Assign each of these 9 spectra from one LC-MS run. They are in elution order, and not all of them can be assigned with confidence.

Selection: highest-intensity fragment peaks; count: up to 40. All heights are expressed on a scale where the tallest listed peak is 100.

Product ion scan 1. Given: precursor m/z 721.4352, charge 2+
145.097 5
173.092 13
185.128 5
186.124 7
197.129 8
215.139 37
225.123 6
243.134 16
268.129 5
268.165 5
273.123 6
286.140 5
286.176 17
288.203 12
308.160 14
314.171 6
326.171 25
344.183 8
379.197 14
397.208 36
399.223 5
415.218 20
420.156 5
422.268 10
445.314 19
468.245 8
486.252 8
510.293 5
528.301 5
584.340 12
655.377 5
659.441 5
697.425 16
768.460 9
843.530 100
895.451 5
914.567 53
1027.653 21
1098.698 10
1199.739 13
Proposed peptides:
* EITALAPSTIK(cam)IK [40%]
* EITALAPSTIKIK(cam) [35%]
Too few site-determining ions to place the modification firmly.
Identified fragments, taking the likeliest candidate: 145.097 (int(TA-CO)) | 173.092 (int(TA)) | 185.128 (int(AL)) | 215.139 (a2) | 225.123 (b2-H2O) | 243.134 (b2) | 268.129 (int(PST-H2O)) | 268.165 (int(ITA-H2O)) | 286.140 (int(PST)) | 286.176 (int(ITA)) | 326.171 (b3-H2O) | 344.183 (b3) | 397.208 (b4-H2O) | 399.223 (int(PSTI)) | 415.218 (b4) | 422.268 (y7²⁺) | 445.314 (y3) | 510.293 (b5-H2O) | 528.301 (b5) | 584.340 (int(PSTIK(cam))) | 659.441 (y5) | 697.425 (int(PSTIK(cam)I)) | 843.530 (y7) | 914.567 (y8) | 1027.653 (y9) | 1098.698 (y10) | 1199.739 (y11)

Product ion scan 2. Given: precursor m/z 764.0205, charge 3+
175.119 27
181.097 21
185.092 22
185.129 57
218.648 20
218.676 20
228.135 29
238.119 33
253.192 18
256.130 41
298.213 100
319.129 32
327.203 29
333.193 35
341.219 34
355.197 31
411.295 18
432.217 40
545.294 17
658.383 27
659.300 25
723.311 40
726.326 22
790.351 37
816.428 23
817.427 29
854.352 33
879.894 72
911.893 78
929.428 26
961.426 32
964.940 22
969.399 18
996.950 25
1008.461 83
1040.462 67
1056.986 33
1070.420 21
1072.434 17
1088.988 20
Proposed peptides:
* IPSAVGYQPTLATDMGSM(ox)QER, carrying a sodium ion in place of a proton (+21.982 Da) at an undetermined site [90%]
Identified fragments: 175.119 (y1) | 228.135 (int(AVG)) | 238.119 (int(PSA-H2O)) | 256.130 (int(PSA)) | 355.197 (int(PSAV)) | 723.311 (y6) | 726.326 (y20³⁺) | 790.351 (y7-CH4SO) | 816.428 (b8) | 854.352 (y7) | 879.894 (y16-CH4SO²⁺) | 911.893 (y16²⁺) | 929.428 (y17-CH4SO²⁺) | 961.426 (y17²⁺) | 964.940 (y18-CH4SO²⁺) | 996.950 (y18²⁺) | 1008.461 (y19-CH4SO²⁺) | 1040.462 (y19²⁺) | 1056.986 (y20-CH4SO²⁺) | 1088.988 (y20²⁺)

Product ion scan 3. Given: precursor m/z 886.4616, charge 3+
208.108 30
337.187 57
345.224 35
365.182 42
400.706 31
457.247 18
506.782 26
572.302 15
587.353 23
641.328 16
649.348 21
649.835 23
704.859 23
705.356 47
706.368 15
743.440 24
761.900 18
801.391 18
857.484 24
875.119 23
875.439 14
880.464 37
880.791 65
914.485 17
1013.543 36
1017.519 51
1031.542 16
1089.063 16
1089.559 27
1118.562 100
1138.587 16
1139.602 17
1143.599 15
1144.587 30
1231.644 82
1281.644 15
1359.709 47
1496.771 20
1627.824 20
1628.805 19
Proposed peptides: unidentified

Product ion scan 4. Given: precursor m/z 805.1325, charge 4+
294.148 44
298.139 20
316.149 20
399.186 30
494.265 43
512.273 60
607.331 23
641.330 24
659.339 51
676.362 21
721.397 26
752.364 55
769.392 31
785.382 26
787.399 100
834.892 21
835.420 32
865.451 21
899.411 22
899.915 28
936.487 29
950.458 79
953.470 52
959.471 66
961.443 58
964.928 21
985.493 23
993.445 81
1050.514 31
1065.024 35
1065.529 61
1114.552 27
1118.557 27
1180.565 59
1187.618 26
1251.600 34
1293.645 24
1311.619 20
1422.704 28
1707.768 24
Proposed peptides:
* TPEALFQPSFLGMESC(cam)GIHETVYQSIM(ox)K picked at isotope +1 [98%]
Mods: carbamidomethylation on C16 and oxidation on M27; Calculated mass: 3215.4977 Da; Bonds covered: 15 of 27; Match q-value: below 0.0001; Organism: Drosophila melanogaster
Identified fragments: 294.148 (y2) | 298.139 (int(PEA)) | 399.186 (b4) | 494.265 (y4) | 512.273 (b5) | 641.330 (b6-H2O) | 659.339 (b6) | 769.392 (b7-H2O) | 785.382 (y6) | 787.399 (b7) | 834.892 (y14²⁺) | 899.411 (y15²⁺) | 899.915 (y15²⁺ 13C) | 953.470 (b9-H2O) | 961.443 (y17-CH4SO²⁺) | 964.928 (y16²⁺) | 985.493 (y8) | 993.445 (y17²⁺) | 1114.552 (y9) | 1118.557 (b10) | 1251.600 (y10)

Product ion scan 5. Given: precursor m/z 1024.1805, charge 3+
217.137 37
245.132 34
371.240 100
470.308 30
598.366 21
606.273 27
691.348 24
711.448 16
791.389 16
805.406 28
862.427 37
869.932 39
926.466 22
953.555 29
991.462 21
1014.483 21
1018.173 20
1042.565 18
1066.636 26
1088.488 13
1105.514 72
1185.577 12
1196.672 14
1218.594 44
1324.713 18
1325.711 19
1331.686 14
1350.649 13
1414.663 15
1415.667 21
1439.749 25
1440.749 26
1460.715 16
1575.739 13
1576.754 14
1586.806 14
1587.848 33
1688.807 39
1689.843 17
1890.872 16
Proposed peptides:
* KLESELQTLHSDLDELLNEAK(cm)NSEEK [35%]
Identified fragments: 606.273 (y5) | 691.348 (b12²⁺) | 805.406 (b14²⁺) | 869.932 (b15²⁺) | 926.466 (b16²⁺) | 1018.173 (p-H2O³⁺) | 1042.565 (b9) | 1088.488 (y9-H2O) | 1350.649 (y23²⁺) | 1576.754 (y13) | 1689.843 (y14)

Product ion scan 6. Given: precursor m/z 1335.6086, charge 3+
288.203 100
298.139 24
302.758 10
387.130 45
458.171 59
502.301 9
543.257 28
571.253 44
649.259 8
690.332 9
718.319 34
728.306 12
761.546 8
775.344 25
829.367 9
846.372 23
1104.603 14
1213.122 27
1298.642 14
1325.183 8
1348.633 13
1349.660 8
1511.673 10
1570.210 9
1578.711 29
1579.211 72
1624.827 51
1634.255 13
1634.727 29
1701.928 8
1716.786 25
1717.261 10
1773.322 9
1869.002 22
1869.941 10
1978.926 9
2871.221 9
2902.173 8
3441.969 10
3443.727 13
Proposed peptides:
* C(cam)PEALFQPSFLGMESC(cam)GIHETVYNSIMKC(cam)DVDIR picked at isotope +1 [55%]
* C(cam)PEALFQPSFLGMESC(cam)GIHETVYN(deam)SIMKC(cam)DVDIR [5%]
The 1 Da shift has two readings: isotope or deamidation.
Identified fragments, taking the likeliest candidate: 288.203 (y2) | 298.139 (int(PEA)) | 387.130 (b3) | 458.171 (b4) | 502.301 (y4) | 543.257 (a5) | 571.253 (b5) | 718.319 (b6) | 829.367 (b7-NH3) | 846.372 (b7) | 1634.727 (y28-H2O²⁺) | 1717.261 (y29²⁺)

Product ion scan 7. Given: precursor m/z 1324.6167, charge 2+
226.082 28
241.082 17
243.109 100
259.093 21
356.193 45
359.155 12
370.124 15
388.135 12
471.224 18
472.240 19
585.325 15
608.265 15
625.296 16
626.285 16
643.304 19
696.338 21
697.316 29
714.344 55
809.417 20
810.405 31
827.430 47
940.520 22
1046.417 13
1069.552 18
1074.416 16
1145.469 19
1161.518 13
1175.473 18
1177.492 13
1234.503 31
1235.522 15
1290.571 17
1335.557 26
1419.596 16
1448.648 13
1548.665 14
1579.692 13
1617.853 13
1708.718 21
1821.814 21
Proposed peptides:
* NQIDTAALIEMLTGK(cam)GEEEEEEAA [40%]
* NQIDTAALIEMLTGKGE(cam)EEEEEAA [5%]
* NQIDTAALIEMLTGKGEEEEEE(cam)AA [5%]
* NQIDTAALIEMLTGKGEE(cam)EEEEAA [5%]
Too few site-determining ions to place the modification firmly.
Identified fragments, taking the likeliest candidate: 226.082 (b2-NH3) | 241.082 (int(EE-H2O)) | 243.109 (b2) | 259.093 (int(EE)) | 356.193 (b3) | 359.155 (int(DTAA)) | 370.124 (int(EEE-H2O)) | 388.135 (int(EEE)) | 471.224 (b4) | 625.296 (b6-H2O) | 626.285 (b6-NH3) | 643.304 (b6) | 696.338 (b7-H2O) | 697.316 (b7-NH3) | 714.344 (b7) | 809.417 (b8-H2O) | 810.405 (b8-NH3) | 827.430 (b8) | 940.520 (b9) | 1069.552 (b10) | 1177.492 (y10) | 1234.503 (y11) | 1335.557 (y12) | 1448.648 (y13) | 1579.692 (y14) | 1708.718 (y15) | 1821.814 (y16)

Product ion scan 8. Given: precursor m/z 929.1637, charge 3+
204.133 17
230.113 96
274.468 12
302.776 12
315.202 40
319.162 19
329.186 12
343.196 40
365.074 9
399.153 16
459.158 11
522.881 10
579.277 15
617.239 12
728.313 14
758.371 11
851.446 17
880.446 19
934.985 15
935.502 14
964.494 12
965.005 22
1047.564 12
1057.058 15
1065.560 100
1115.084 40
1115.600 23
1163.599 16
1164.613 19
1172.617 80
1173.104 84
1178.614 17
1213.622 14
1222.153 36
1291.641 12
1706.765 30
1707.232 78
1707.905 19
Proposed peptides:
* TGAIVDVPVGDELLGRVVDALGNAIDGK + a sodium ion in place of a proton (+21.982 Da) (site open) [40%]
Identified fragments: 204.133 (y2) | 230.113 (b3) | 315.202 (a4) | 319.162 (y3) | 343.196 (b4) | 964.494 (b19²⁺) | 1047.564 (b21-H2O²⁺) | 1057.058 (y21-NH3²⁺) | 1065.560 (y21²⁺) | 1115.084 (y22²⁺) | 1163.599 (y23-H2O²⁺) | 1172.617 (y23²⁺) | 1213.622 (y24-NH3²⁺) | 1222.153 (y24²⁺)

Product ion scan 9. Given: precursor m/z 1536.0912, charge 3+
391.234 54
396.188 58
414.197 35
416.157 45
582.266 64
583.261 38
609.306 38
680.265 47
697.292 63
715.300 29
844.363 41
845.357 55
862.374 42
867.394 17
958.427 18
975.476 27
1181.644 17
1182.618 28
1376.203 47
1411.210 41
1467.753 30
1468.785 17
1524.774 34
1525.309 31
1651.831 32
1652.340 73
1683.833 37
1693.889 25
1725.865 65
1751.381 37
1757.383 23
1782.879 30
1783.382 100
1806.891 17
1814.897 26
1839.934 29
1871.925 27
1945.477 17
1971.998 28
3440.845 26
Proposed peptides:
* EGIEWTFIDFGMDLQ(deam)LC(cam)IDLIEKPM(ox)GILSILEEESMFPK picked at isotope +2 [55%]
Identified fragments: 391.234 (y3) | 609.306 (y5) | 867.394 (y7) | 1411.210 (y24²⁺) | 1651.831 (y29-CH4SO²⁺) | 1652.340 (y29-CH4SO²⁺ 13C) | 1683.833 (y29²⁺) | 1757.383 (y30²⁺) | 1782.879 (y31-CH4SO²⁺) | 1783.382 (y31-CH4SO²⁺ 13C) | 1814.897 (y31²⁺)

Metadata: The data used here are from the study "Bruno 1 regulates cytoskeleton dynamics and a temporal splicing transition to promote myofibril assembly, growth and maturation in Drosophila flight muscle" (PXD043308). The analysed material came from Drosophila melanogaster. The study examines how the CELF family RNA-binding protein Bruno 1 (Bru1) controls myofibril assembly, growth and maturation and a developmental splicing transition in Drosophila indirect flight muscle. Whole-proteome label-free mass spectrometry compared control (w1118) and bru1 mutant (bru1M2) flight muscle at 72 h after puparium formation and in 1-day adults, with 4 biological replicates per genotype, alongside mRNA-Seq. Dissected flight muscle (30 flies per sample) processed with iST kit (trypsin); peptides separated on 25 cm C18 nanoLC column, 100 min gradient; Q Exactive HF, data-dependent top-10 acquisition, label-free. Sample details: material: flight muscle. The peptides result from digestion with trypsin. Acquisition details: instrument Q Exactive HF, fragmentation HCD.